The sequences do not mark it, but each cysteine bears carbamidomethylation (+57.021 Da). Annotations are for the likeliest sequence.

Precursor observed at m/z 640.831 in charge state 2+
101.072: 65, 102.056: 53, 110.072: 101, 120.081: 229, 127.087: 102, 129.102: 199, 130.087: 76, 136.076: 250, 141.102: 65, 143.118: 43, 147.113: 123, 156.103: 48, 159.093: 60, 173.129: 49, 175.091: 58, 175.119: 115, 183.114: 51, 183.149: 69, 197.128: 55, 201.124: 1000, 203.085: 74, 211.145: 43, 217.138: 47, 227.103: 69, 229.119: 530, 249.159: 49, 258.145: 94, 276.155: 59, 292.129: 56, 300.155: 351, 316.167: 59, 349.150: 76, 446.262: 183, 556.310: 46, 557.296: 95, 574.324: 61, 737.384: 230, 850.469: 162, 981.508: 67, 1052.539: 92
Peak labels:
y1	147.113
y2	276.155
y4	446.262
y5	574.324
y6	737.384
y7	850.469
y8	981.508
y9	1052.539
b2	229.119
b3	300.155
y1-H2O	129.102
y1-NH3	130.087
y2-H2O	258.145
y5-H2O	556.310
y5-NH3	557.296
a2	201.124
internal AM-CO	175.091
internal AM	203.085
internal YQ	292.129
internal IAM	316.167
internal YQG	349.150
immonium Q	101.072
immonium E	102.056
immonium Y	136.076
Putative peptide: DIAMLYQGLEK [99%]
Modified residues: none; Elemental formula: C57H93N13O18S; Intensity explained: 77%; Bonds covered: 8 of 10; Protein match: Glutamine-rich protein 2 (QRICH2, Q9H0J4); Organism: Homo sapiens; Neutral mass: 1279.647 Da; Order not shown by the fragments: D1-I2, G8-L9

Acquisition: The biological source of the sample is Homo sapiens. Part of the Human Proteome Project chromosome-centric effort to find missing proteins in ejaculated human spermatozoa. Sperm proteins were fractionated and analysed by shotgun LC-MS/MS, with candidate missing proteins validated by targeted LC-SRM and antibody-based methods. Sample conditions: material: ejaculated spermatozoa. The digest was prepared with trypsin. Fragmentation by HCD.